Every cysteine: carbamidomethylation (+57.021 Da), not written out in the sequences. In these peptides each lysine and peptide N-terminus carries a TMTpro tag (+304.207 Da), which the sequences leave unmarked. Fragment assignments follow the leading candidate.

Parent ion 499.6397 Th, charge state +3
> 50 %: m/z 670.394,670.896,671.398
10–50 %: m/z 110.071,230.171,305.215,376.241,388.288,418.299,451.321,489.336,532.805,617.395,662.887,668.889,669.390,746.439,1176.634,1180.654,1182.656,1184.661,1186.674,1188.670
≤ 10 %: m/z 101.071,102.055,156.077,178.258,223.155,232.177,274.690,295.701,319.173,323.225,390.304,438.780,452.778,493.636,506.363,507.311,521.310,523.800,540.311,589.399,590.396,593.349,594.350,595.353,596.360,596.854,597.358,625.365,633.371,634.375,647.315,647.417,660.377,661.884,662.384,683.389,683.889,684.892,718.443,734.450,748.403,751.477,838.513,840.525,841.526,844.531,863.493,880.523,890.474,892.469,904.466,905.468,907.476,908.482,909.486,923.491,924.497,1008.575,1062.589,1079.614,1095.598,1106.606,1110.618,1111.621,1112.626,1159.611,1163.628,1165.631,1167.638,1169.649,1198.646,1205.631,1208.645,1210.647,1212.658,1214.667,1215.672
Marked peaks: {"whole tag": 305.215, "b1": 418.299, "y1": 451.321, "y4 2+": 376.241, "b2": 489.336, "b3": 617.395, "b4": 746.439, "y7": 1079.614, "y4-NH3": 734.450, "y3-NH3": 647.417, "a1": 390.304, "b7 2+": 523.800, "y7 2+": 540.311, "y5-NH3": 863.493, "y2-NH3": 590.396, "a4": 718.443, "Imm-E": 102.055, "y6": 1008.575, "y4": 751.477, "y2-NH3 2+": 295.701, "y5": 880.523, "y7-NH3": 1062.589, "parent-H2O 3+": 493.636, "Imm-Q": 101.071, "a3": 589.399}
Peptide call: LAQESGRK (near certain, 99%)
Chemical formula: C52[13C]14H115N15[15N]4O19 | Bonds covered: 5 of 7 | From protein: Isocitrate dehydrogenase [NAD] subunit gamma 1, mitochondrial (Idh3g, P70404) | Taxon: Mus musculus | Measured neutral mass: 1495.897 Da | Stretches of unproven order: S5-R7

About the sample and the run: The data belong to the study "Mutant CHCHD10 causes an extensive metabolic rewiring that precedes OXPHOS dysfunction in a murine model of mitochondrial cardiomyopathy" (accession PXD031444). organism=Mus musculus. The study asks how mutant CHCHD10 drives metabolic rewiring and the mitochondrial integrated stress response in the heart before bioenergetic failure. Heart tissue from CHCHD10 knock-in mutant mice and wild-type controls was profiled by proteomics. Sample details: material: heart. Proteins were digested with trypsin. Which instrument and fragmentation? Orbitrap Fusion Lumos and HCD.